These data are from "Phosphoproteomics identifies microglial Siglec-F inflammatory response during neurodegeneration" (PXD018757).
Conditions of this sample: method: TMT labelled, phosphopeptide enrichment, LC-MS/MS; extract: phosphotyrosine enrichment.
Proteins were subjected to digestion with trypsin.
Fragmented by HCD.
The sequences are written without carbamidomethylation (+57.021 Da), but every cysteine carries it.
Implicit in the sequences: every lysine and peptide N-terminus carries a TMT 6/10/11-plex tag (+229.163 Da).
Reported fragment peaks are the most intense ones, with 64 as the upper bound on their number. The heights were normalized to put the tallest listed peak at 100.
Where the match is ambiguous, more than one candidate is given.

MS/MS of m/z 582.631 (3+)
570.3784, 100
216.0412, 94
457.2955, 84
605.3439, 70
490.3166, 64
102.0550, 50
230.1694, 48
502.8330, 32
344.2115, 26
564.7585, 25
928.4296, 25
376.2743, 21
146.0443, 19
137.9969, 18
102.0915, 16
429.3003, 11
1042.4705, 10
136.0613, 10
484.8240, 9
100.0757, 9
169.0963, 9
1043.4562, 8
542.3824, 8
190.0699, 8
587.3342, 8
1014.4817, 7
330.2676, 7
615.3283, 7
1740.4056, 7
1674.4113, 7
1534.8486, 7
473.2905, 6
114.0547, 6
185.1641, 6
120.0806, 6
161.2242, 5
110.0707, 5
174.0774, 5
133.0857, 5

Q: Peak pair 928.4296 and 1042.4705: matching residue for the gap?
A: The gap comes to 114.0409. The residue that fits is asparagine (N), residue mass 114.0429.

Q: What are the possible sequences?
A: NLIY[Phospho]DNVDNK (99%)

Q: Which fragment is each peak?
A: [(570.38, "b3"), (216.04, "imm Y(ph)"), (457.30, "b2"), (605.34, "y3"), (490.32, "y2"), (230.17, "whole tag"), (344.21, "b1"), (928.43, "b5"), (376.27, "y1"), (429.30, "a2"), (1042.47, "b6"), (542.38, "a3"), (587.33, "y3-H2O"), (1014.48, "a6"), (473.29, "y2-NH3")]